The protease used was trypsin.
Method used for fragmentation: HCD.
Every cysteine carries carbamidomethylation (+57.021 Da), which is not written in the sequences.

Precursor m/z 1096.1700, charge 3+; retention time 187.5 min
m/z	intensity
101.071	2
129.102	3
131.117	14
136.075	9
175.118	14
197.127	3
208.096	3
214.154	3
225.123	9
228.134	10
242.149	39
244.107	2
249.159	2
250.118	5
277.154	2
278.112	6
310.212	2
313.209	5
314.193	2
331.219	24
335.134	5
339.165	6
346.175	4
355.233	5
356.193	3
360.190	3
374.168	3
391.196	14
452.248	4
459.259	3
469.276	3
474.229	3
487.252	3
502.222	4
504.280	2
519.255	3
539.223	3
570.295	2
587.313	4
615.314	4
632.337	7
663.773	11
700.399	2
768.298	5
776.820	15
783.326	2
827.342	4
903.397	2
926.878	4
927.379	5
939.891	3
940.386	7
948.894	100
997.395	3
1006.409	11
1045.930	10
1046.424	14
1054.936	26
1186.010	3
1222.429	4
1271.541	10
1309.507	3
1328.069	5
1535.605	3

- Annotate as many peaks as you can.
  948.894 y16 2+, 242.149 b2, 1054.936 y18 2+, 331.219 y2, 776.820 y13 2+, 175.118 y1, 1046.424 y18-NH3 2+, 391.196 int(LNY), 663.773 y11 2+, 1006.409 y17 2+, 1271.541 y22 2+, 228.134 int(LN), 1045.930 y18-H2O 2+, 225.123 b2-NH3, 136.075 Y immonium, 940.386 y16-NH3 2+, 632.337 b5, 278.112 int(NY), 1328.069 y23 2+, 355.233 b3, 313.209 y2-H2O, 335.134 int(GNY), 250.118 int(NY-CO), 768.298 y13-NH3 2+, 827.342 y14 2+, 615.314 b5-NH3, 452.248 b4-NH3, 214.154 a2, 1186.010 y20 2+, 356.193 int(QLN), 1309.507 y11-NH3, 1535.605 y13-NH3, 939.891 y16-H2O 2+, 997.395 y17-H2O 2+, 197.127 int(VP), 360.190 int(YVP), 469.276 b4, 519.255 int(QLNY), 504.280 int(LNYL), 101.071 Q immonium, 244.107 int(GW), 249.159 int(YL-CO), 314.193 y2-NH3, 277.154 int(YL)

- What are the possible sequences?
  {"LQLNYLGNYVPN(deam)GWTPEGGCGFCNQDRR": "99%"}

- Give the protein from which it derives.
  Multifunctional procollagen lysine hydroxylase and glycosyltransferase LH3 (PLOD3, O60568), residues 260 to 287.

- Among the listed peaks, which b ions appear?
  b2, b3, b4 and b5.